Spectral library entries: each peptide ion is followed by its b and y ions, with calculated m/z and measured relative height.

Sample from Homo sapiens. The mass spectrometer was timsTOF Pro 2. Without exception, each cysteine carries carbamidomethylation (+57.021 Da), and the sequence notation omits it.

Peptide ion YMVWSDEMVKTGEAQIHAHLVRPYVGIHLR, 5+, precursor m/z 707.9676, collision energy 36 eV
730.4359: 100 y12^2
954.5519: 95 y8
595.3674: 83 y5
834.4839: 78 y14^2
990.5738: 73 y17^2
394.1795: 73 b3
1134.1296: 70 y20^2
605.3644: 66 y10^2
1198.1771: 64 y21^2
425.2619: 62 y3
1083.6058: 61 y19^2
765.9544: 59 y13^2
891.0259: 56 y15^2
295.1111: 46 b2
580.2588: 30 b4
778.8416: 27 b13^2
555.8302: 22 y9^2
667.2908: 10 b5

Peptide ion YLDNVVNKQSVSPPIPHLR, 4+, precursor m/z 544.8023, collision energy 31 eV
732.4515: 100 y6
522.3147: 74 y4
415.2558: 60 y7^2
704.3614: 56 b6
605.2930: 55 b5
506.2245: 54 b4
213.1346: 53 y3^2
829.5043: 52 y7
581.2986: 51 b10^2
425.2619: 49 y3
635.3987: 44 y5
916.5363: 41 y8
1102.6367: 41 y10
392.1816: 38 b3
736.9202: 35 y13^2
835.9886: 35 y15^2
615.8513: 34 y11^2
630.8328: 28 b11^2
1230.6953: 12 y11

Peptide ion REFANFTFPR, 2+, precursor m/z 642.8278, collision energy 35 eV
999.5047: 100 y8
1128.5472: 68 y9
1013.4839: 56 b8
419.2401: 38 y3
618.2994: 33 b5
852.4363: 25 y7

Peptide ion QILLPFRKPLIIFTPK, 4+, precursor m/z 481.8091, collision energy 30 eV
605.3657: 100 y5
728.9556: 84 y12^2
492.2816: 68 y4
928.5866: 62 y8
718.4498: 40 y6

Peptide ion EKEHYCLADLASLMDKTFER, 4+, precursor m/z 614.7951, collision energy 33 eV
573.7479: 100 b9^2
926.4400: 83 y7
599.3002: 81 y10^2
748.8743: 66 y13^2
885.4317: 62 y15^2
952.9477: 53 b16^2
713.3558: 44 y12^2
387.1874: 43 b3
1039.5240: 43 y8
1197.5933: 42 y10
805.4163: 35 y14^2
655.8423: 30 y11^2
680.3726: 29 y5
552.2776: 23 y4
524.2463: 19 b4
1126.5562: 11 y9
451.2299: 6 y3
1425.7042: 6 y12
795.3995: 5 y6

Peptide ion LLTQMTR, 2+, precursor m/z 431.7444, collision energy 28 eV
749.3975: 100 y6
227.1754: 59 b2
688.3698: 44 b6
456.2816: 43 b4
407.2071: 39 y3
587.3221: 38 b5
535.2657: 30 y4
276.1666: 22 y2
636.3134: 21 y5

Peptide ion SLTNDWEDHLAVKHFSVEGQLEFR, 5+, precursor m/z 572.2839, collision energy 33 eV
322.1874: 100 y2
451.2299: 63 y3
880.4781: 55 y15^2
1064.5371: 46 y9
1282.5698: 41 b11
674.8359: 39 y11^2
564.3140: 37 y4
749.3940: 37 y6
1348.6644: 32 y11
692.3726: 29 y5
549.7280: 22 b9^2
878.4366: 6 y7

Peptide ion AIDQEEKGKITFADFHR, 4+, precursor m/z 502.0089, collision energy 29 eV
893.4265: 100 y7
300.1554: 93 b3
596.3171: 91 y10^2
557.2566: 89 b5
459.2463: 88 y3
645.3104: 76 y5
871.4156: 69 b8
447.2169: 65 y7^2
686.2991: 65 b6
724.8859: 63 y12^2
574.2732: 60 y4
792.3787: 56 y6
660.3646: 49 y11^2
789.4072: 44 y13^2
1006.5105: 41 y8

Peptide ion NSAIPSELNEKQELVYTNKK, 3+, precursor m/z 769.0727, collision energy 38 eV
960.5073: 100 y16^2
803.9436: 99 y13^2
1052.5679: 90 y18^2
389.2507: 76 y3
273.1194: 65 b3
386.2034: 62 b4
690.3801: 58 y11^2
1017.0493: 54 y17^2
868.4649: 52 y14^2
625.8588: 48 y10^2
911.9809: 48 y15^2
433.2607: 47 y7^2
202.0822: 42 b2
1055.5004: 40 b10
908.4598: 38 b16^2
653.3617: 37 y5
994.5568: 37 y8
275.2078: 35 y2
752.4301: 35 y6
1250.7103: 33 y10
1122.6154: 31 y9

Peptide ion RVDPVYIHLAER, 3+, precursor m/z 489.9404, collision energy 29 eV
488.2827: 100 y4
567.3250: 100 b5
371.2037: 67 b3
730.3882: 61 b6
843.4723: 57 b7
625.3416: 56 y5
369.7165: 47 y6^2
547.3113: 46 b9^2
549.3087: 44 y9^2
468.2565: 41 b4
304.1616: 39 y2
490.7693: 35 b8^2
313.1745: 33 y5^2
375.1987: 33 y3
1000.5574: 28 y8
980.5312: 26 b8
582.8298: 25 b10^2
901.4890: 22 y7
1097.6102: 21 y9
738.4257: 20 y6
1212.6372: 17 y10

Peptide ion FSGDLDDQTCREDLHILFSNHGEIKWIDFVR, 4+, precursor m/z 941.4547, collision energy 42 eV
538.8162: 100 y8^2
874.4493: 99 y14^2
649.3668: 93 y5
421.2558: 75 y3
407.1561: 72 b4
757.3992: 57 y12^2
895.3759: 55 b15^2
987.5334: 48 y16^2
1251.0612: 47 b21^2
930.9914: 45 y15^2
520.2402: 35 b5
1081.9943: 35 b18^2
1539.6017: 29 b13
835.4461: 25 y6
635.2672: 9 b6

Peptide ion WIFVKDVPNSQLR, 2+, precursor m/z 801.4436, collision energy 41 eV
789.4294: 100 b6
714.3893: 86 y6
928.4847: 85 y8
447.2391: 71 b3
1056.5796: 63 y9
300.1707: 47 b2
813.4577: 44 y7
1302.7164: 38 y11
1186.6255: 19 b10
1155.6481: 8 y10

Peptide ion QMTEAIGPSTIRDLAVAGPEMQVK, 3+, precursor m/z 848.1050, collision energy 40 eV
859.4342: 100 y8
934.9986: 75 y18^2
1027.0592: 59 y20^2
906.4879: 56 y17^2
361.1540: 50 b3
991.5406: 49 y19^2
906.4697: 47 b18^2
842.4404: 40 b16^2
700.8456: 35 b13^2
958.5026: 35 y9
374.2398: 34 y3
1142.1042: 33 y22^2
1019.5173: 33 b20^2
792.9061: 32 b15^2
1149.0669: 32 b22^2
430.2207: 32 y8^2
731.3392: 32 b7
1091.5804: 31 y21^2
1142.6238: 31 y11
490.1966: 30 b4
788.3971: 28 y7
877.9589: 27 b17^2
561.2337: 25 b5
731.3756: 23 y6
505.2803: 23 y4
1029.5398: 21 y10
763.9216: 21 y14^2
674.3178: 13 b6

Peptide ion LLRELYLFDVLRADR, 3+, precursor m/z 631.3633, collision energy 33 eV
422.7354: 100 y7^2
788.4665: 83 b6
361.1830: 74 y3
766.4534: 66 b12^2
901.5505: 56 b7
1163.6459: 21 b9
625.4032: 12 b5